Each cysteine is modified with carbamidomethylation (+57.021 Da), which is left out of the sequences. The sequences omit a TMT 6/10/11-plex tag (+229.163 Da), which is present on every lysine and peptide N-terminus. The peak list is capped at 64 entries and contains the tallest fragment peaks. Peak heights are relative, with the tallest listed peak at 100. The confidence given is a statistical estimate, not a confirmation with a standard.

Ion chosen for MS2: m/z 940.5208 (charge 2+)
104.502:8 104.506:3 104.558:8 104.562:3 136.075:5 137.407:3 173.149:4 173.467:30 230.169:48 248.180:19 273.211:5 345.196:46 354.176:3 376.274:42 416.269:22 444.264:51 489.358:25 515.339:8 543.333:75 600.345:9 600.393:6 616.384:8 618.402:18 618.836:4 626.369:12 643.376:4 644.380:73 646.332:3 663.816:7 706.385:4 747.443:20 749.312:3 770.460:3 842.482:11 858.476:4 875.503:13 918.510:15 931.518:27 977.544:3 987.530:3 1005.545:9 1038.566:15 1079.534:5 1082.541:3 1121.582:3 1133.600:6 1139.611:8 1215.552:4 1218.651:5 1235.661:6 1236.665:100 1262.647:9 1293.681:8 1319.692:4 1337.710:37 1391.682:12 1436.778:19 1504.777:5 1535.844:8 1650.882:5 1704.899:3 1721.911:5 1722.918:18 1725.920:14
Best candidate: DVVTPTYQEELK
Match probability: 99%
Other contenders: -
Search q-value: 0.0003; From protein: CTP synthase (CTHT_0000390, G0RXU2); Observed mass: 1879.027 Da; Residues whose order the peaks leave open: none
Annotation:
  136.075 Y immonium
  230.169 tag ion
  345.196 b1
  376.274 y1
  416.269 a2
  444.264 b2
  489.358 y2
  515.339 a3
  543.333 b3
  600.393 y3-H2O
  616.384 a4
  618.402 y3
  618.836 y8²⁺
  626.369 b4-H2O
  644.380 b4
  747.443 y4
  842.482 b6
  858.476 y5-NH3
  875.503 y5
  931.518 precursor-H2O²⁺
  977.544 a7
  987.530 b7-H2O
  1005.545 b7
  1038.566 y6
  1133.600 b8
  1139.611 y7
  1218.651 y8-H2O
  1236.665 y8
  1262.647 b9
  1319.692 y9-H2O
  1337.710 y9
  1391.682 b10
  1436.778 y10
  1504.777 b11
  1535.844 y11

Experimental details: The biological source of the sample is Thermochaetoides thermophila. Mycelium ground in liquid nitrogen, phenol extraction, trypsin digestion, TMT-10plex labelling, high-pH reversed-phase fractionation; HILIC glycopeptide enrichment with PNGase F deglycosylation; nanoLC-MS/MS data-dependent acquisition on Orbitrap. Recorded for this sample: strain: CGMCC 3.17990; material: mycelium; medium: CCM medium; time: 3 days growth; temperature: 30, 50 and 55 °C mixed in one TMT set; fraction: 8. The peptides come from proteins digested with trypsin. Precursors were fragmented using HCD; instrument: Q Exactive Plus.